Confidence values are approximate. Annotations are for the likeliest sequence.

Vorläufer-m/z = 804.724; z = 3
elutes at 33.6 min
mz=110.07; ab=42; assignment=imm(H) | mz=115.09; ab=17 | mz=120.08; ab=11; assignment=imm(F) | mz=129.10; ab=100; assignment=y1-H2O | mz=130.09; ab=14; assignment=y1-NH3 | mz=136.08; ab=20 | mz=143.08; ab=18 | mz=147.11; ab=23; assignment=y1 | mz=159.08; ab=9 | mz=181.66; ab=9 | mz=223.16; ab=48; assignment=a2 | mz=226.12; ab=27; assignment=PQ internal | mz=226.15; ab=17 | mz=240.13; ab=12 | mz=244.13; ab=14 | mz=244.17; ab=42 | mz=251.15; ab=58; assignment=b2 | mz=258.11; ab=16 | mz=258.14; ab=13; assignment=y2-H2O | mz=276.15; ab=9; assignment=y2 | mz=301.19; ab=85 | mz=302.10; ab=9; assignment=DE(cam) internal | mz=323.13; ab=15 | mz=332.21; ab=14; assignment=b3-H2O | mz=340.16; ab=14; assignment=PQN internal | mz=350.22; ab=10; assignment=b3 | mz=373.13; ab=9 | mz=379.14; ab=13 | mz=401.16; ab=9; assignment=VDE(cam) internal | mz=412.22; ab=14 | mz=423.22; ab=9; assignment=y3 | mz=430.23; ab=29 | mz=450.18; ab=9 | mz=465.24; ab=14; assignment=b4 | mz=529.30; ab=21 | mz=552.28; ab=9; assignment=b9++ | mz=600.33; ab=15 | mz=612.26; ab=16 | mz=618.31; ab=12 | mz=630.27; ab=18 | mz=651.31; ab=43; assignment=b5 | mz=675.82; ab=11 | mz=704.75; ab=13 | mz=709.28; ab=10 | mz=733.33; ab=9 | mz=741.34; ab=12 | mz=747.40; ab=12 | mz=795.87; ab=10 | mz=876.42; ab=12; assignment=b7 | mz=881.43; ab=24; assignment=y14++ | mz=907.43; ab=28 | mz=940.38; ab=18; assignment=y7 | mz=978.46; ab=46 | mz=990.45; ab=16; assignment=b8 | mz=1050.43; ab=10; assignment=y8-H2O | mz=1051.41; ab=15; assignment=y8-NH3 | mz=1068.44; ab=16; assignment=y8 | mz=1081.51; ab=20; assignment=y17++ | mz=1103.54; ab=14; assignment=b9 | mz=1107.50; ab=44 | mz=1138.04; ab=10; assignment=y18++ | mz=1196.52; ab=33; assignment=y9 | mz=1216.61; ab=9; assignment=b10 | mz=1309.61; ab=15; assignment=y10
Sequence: HLVDE(cam)PQNLIKQNC(cam)DQFEK (0.85)
Formula: C103H162N30O35S
Calculated monoisotopic mass: 2411.1540 Da
Bond coverage: 14 of 18
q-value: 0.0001
Species: Bos taurus
Residues the ladder does not order: P6-Q7, N13-Q16

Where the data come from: The sample material stems from Mus musculus. Recorded for this sample: material: keratinocytes; genotype: Cre-inducible TurboID-MAP3K1 transgenic. Proteins were cut into peptides with trypsin. Peptides were fragmented with HCD and the spectra were recorded on Orbitrap Eclipse.